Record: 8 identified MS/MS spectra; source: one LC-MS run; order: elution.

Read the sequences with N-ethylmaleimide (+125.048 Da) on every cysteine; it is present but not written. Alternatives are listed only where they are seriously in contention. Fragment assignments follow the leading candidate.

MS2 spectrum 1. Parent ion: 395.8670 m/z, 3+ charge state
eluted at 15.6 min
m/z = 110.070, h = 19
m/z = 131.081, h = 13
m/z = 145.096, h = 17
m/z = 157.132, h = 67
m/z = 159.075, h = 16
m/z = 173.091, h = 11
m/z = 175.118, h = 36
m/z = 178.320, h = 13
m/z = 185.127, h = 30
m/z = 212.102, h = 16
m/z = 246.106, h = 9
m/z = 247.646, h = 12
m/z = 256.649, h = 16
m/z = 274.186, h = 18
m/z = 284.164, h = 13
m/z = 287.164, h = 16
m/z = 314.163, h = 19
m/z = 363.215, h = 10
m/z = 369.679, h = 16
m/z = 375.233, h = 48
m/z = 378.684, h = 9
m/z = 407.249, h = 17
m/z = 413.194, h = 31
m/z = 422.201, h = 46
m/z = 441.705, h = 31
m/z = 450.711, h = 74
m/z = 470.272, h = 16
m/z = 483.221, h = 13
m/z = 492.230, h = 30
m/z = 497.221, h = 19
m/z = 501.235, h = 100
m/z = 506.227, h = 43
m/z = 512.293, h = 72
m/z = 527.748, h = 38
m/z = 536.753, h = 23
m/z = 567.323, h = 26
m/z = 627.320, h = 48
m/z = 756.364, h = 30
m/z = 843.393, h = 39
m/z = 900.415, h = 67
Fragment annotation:
ion	m/z
y_9 2+	501.235
y_8 2+	450.711
y_4	512.293
a_2	157.132
y_8	900.415
y_3	375.233
y_5	627.320
y_7 2+	422.201
y_7	843.393
y_10-H2O 2+	527.748
y_1	175.118
y_8-H2O 2+	441.705
y_7-H2O 2+	413.194
y_6	756.364
b_2	185.127
y_9-H2O 2+	492.230
y_10 2+	536.753
y_5 2+	314.163
immonium H	110.070
y_2	274.186
AT-CO internal	145.096
y_4 2+	256.649
TG internal	159.075
y_6-H2O 2+	369.679
TG-CO internal	131.081
y_4-H2O 2+	247.646
AT internal	173.091
TGS internal	246.106
y_6 2+	378.684
Interpretation: LATGSEDHTVR
Posterior probability: 0.99
Modified residues: none
Explained intensity: 83%
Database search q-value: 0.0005

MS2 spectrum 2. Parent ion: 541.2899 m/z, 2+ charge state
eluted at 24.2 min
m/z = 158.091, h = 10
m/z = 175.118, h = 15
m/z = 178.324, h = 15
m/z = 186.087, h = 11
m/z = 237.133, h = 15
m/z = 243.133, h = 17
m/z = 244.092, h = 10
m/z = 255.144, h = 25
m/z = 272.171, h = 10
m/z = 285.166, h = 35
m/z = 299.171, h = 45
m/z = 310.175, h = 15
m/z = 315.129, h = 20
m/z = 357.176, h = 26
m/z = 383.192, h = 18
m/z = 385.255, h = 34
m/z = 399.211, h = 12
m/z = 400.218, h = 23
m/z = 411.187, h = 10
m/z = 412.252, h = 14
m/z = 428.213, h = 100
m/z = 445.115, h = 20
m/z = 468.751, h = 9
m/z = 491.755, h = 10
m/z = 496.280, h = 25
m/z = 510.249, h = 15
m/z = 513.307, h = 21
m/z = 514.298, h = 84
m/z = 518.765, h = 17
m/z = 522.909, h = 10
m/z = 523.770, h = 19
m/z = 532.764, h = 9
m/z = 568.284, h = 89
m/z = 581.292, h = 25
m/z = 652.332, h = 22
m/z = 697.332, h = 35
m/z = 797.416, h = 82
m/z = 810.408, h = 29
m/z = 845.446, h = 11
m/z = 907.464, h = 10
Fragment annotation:
ion	m/z
b_6	568.284
y_4	514.298
y_7	797.416
b_7	697.332
b_3	285.166
y_3	385.255
b_8	810.408
y_2-NH3	255.144
EL internal	243.133
y_1	175.118
y_7 2+	399.211
y_2	272.171
y_1-NH3	158.091
b_9	907.464
y_8-NH3 2+	468.751
Interpretation: GARPADELPR
Posterior probability: 0.99
Modified residues: none
Explained intensity: 48%
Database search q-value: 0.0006

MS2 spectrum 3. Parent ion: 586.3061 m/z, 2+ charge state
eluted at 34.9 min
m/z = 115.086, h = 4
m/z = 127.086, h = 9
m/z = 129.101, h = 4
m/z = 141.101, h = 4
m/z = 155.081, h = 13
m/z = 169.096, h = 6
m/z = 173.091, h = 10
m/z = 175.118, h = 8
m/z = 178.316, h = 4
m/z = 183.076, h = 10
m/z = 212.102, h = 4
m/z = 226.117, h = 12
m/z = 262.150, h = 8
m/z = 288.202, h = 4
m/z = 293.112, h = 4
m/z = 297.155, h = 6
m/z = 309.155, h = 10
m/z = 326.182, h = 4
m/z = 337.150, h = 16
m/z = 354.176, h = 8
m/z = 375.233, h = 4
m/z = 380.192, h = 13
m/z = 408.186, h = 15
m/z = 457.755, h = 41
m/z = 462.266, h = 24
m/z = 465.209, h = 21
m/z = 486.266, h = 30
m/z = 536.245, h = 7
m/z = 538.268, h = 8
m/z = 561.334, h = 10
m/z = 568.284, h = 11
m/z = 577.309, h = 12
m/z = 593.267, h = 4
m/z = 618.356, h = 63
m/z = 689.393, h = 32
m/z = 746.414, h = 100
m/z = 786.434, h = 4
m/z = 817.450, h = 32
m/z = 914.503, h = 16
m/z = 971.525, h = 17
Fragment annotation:
ion	m/z
y_8	746.414
y_6	618.356
y_10 2+	457.755
y_9	817.450
y_7	689.393
y_11 2+	486.266
y_4	462.266
b_6-H2O	465.209
y_11	971.525
y_10	914.503
b_4-H2O	337.150
b_5-H2O	408.186
GP internal	155.081
AGP internal	226.117
y_5	561.334
a_2	173.091
b_2-H2O	183.076
GP-CO internal	127.086
y_2	262.150
PAGAG internal	354.176
y_1	175.118
b_7-H2O	536.245
PA internal	169.096
AGPA internal	297.155
PA-CO internal	141.101
b_8-H2O	593.267
y_3	375.233
Interpretation: EAGPAGAGVSLSR
Posterior probability: 0.99
Modified residues: none
Explained intensity: 86%
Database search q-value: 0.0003

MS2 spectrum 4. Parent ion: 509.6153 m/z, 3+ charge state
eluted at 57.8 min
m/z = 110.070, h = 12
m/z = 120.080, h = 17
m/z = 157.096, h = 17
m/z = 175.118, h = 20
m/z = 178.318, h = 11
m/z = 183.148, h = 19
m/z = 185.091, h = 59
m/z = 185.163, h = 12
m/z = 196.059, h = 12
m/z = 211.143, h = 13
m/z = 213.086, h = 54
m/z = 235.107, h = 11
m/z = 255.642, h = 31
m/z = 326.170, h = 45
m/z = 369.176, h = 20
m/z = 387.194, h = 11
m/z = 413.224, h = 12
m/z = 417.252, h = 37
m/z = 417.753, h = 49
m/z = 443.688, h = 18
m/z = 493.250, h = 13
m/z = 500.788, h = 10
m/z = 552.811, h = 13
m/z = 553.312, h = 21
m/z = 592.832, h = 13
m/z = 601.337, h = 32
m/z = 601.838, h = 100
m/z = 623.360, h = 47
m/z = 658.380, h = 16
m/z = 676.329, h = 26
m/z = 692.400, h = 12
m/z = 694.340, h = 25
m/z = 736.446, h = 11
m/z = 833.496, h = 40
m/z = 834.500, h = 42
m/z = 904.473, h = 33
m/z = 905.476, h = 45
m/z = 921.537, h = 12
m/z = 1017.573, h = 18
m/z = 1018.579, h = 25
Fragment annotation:
ion	m/z
a_2	185.091
b_2	213.086
y_5	623.360
b_3	326.170
y_7 isotope	834.500
y_7	833.496
y_7 2+	417.252
b_9	904.473
y_11 2+	601.337
y_4 2+	255.642
b_7-H2O	676.329
b_7	694.340
y_1	175.118
PSPS internal	369.176
PL-CO internal	183.148
y_4-NH3	493.250
PL internal	211.143
y_10 2+	552.811
y_3	413.224
immonium H	110.070
y_6	736.446
Interpretation: DPLPSPSPILPTHR
Posterior probability: 0.98
Modified residues: none
Explained intensity: 58%
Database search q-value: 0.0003

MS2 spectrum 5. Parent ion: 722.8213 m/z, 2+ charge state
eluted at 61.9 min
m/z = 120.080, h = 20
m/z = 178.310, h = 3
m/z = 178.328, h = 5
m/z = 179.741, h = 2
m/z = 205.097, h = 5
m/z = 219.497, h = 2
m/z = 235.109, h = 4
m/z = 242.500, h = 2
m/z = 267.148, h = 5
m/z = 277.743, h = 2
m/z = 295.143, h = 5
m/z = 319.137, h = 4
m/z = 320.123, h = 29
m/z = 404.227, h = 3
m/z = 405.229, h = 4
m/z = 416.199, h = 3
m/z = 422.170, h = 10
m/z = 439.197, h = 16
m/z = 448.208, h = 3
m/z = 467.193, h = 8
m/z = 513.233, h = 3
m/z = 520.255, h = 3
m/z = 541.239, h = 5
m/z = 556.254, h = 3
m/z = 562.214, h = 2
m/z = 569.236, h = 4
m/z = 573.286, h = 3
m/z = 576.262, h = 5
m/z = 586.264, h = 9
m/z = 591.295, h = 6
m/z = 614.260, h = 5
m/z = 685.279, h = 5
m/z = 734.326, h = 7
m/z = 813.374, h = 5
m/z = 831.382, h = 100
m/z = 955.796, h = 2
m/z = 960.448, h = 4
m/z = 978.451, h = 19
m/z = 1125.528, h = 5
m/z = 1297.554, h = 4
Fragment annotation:
ion	m/z
y_9	831.382
b_3	320.123
immonium F	120.080
y_10	978.451
a_4	439.197
a_5	586.264
b_4	467.193
y_8	734.326
FF-CO internal	267.148
y_9-H2O	813.374
FF internal	295.143
b_2	205.097
y_11	1125.528
b_5	614.260
y_6	576.262
y_13	1297.554
y_10-H2O	960.448
y_4	448.208
y_9 2+	416.199
PGTGAE internal	513.233
Interpretation: FGDFFPGTGAEGDK
Posterior probability: 0.99
Modified residues: none
Explained intensity: 77%
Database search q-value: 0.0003

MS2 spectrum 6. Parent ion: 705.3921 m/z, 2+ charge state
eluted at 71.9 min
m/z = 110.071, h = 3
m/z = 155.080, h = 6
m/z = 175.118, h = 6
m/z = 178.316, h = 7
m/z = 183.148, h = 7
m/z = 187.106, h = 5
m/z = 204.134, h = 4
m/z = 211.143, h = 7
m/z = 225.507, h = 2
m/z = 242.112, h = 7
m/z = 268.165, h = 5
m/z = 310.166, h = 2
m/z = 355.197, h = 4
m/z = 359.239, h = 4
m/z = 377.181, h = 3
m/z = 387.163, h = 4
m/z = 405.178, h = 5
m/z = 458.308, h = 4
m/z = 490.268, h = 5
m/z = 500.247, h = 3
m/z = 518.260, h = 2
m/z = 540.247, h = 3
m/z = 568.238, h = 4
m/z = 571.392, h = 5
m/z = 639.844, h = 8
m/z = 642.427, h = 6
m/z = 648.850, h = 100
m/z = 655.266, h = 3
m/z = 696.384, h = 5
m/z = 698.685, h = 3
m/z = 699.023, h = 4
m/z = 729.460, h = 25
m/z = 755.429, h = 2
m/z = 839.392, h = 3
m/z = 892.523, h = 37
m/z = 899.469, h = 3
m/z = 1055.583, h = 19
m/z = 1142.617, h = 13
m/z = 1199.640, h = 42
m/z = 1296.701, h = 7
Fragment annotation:
ion	m/z
y_12 2+	648.850
y_11	1199.640
y_8	892.523
y_7	729.460
y_9	1055.583
y_10	1142.617
y_12-H2O 2+	639.844
b_2	211.143
PGS internal	242.112
y_12	1296.701
a_2	183.148
y_6	642.427
y_1	175.118
PG internal	155.080
p-H2O 2+	696.384
PGSY internal	405.178
y_5	571.392
b_3	268.165
a_5	490.268
b_4	355.197
y_4	458.308
PGSYY internal	568.238
y_3	359.239
b_8	839.392
PGSYYS internal	655.266
b_5-H2O	500.247
b_5	518.260
Interpretation: LPGSYYSALVAIR
Posterior probability: 0.99
Modified residues: none
Explained intensity: 89%
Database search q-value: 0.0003

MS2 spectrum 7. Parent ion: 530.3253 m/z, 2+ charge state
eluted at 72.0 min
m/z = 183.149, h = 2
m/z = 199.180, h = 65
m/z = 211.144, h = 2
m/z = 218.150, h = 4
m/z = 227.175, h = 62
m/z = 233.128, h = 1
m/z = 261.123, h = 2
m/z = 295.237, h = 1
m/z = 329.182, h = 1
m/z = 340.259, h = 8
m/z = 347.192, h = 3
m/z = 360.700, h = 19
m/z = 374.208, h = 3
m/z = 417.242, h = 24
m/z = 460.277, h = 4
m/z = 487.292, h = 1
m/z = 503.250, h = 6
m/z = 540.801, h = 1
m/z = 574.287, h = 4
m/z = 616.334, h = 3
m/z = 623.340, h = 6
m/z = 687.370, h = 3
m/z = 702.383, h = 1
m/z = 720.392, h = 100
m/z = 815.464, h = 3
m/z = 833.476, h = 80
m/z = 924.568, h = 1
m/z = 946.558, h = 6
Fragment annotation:
ion	m/z
y_6	720.392
y_7	833.476
a_2	199.180
b_2	227.175
y_7 2+	417.242
y_6 2+	360.700
b_3	340.259
y_5	623.340
y_8	946.558
PYLE internal	503.250
PYLEA internal	574.287
y_4	460.277
y_2	218.150
y_3	347.192
LPY internal	374.208
y_7-H2O	815.464
PY internal	261.123
LP-CO internal	183.149
LP internal	211.144
y_3-H2O	329.182
y_6-H2O	702.383
PY-CO internal	233.128
ILPY internal	487.292
Interpretation: LILPYLEAK
Posterior probability: 0.99
Modified residues: none
Explained intensity: 98%
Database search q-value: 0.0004

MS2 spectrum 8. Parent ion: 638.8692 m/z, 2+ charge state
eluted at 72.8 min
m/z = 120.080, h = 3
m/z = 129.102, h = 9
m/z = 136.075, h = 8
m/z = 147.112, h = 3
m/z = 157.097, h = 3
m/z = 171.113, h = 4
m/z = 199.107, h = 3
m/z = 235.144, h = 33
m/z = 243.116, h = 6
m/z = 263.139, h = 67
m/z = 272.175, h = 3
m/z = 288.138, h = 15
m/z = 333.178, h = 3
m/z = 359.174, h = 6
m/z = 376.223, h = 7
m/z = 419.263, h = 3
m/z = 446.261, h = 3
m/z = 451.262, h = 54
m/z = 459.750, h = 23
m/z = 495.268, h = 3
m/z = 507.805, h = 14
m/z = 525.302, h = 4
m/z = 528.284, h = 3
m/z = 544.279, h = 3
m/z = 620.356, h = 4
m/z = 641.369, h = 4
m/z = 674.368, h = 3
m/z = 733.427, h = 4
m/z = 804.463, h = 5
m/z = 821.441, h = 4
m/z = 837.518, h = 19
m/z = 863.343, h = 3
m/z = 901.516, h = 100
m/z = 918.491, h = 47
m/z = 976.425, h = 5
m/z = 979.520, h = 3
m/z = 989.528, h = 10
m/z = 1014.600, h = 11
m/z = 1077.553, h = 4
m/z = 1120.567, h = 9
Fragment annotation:
ion	m/z
y_8	901.516
b_2	263.139
y_8 2+	451.262
a_2	235.144
y_8-CH4SO	837.518
y_9 2+	507.805
y_9	1014.600
y_1-H2O	129.102
immonium Y	136.075
b_3	376.223
y_7	804.463
y_6	733.427
PAIM(ox)VL internal	641.369
PAIM(ox)V internal	528.284
y_8-CH4SO 2+	419.263
y_1	147.112
Interpretation: VYIPAIM(ox)VLNK
Posterior probability: 0.99
Modified residues: oxidation on M7
Explained intensity: 66%
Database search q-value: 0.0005

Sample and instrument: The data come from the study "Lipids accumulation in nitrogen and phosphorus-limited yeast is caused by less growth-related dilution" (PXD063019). Species in the dataset: Yarrowia lipolytica and Rhodotorula toruloides. Cleaved with trypsin. Peptide fragmentation: HCD.